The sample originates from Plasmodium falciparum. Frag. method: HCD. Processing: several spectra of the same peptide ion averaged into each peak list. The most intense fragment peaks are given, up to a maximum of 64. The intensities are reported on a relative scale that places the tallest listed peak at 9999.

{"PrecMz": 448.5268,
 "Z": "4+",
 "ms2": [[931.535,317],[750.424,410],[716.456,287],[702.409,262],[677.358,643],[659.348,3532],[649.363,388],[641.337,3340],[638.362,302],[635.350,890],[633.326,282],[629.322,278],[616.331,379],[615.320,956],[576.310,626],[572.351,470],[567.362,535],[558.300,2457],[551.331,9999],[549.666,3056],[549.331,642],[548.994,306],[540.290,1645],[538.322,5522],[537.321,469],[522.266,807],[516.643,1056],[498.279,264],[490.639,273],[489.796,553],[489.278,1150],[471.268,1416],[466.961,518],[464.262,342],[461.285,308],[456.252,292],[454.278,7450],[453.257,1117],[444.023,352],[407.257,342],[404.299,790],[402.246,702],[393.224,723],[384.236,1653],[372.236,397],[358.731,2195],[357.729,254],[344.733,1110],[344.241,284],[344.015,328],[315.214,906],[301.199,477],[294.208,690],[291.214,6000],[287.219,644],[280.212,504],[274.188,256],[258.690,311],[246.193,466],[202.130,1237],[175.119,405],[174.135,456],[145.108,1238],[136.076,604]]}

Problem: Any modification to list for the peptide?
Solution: Yes, it has an iTRAQ 4-plex tag on the N-terminus, an iTRAQ 4-plex tag on K2 and an iTRAQ 4-plex tag on K7.

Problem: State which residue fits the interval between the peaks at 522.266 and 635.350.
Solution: They sit 113.084 apart, and that matches leucine or isoleucine (L/I) (residue mass 113.084).

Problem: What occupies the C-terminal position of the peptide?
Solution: That is arginine (R).

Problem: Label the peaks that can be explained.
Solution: {"y1": 175.119, "y3": 393.224, "y4": 522.266, "y5": 635.350, "y6^2+": 454.278, "y7^2+": 489.796, "y8^2+": 538.322, "y10^2+": 638.362, "y11^3+": 516.643, "b2^2+": 258.690, "b3^2+": 294.208, "b4": 716.456, "b4^2+": 358.731, "b5^2+": 407.257, "b9^3+": 466.961, "b10^3+": 490.639, "precursor-H2O^4+": 444.023, "cleaved tag": 145.108}

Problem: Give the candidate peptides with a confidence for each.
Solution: (itraq4)-VK(itraq4)AEPAK(itraq4)IEAFR, 99%

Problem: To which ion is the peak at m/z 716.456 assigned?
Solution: The peak at m/z 716.456 is assigned to b4, which represents the first 4 residues (VKAE), charge 1+.

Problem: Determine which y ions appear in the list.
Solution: y1, y3, y4, y5, y6, y7, y8, y10 and y11.

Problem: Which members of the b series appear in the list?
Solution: b2, b3, b4, b5, b9 and b10.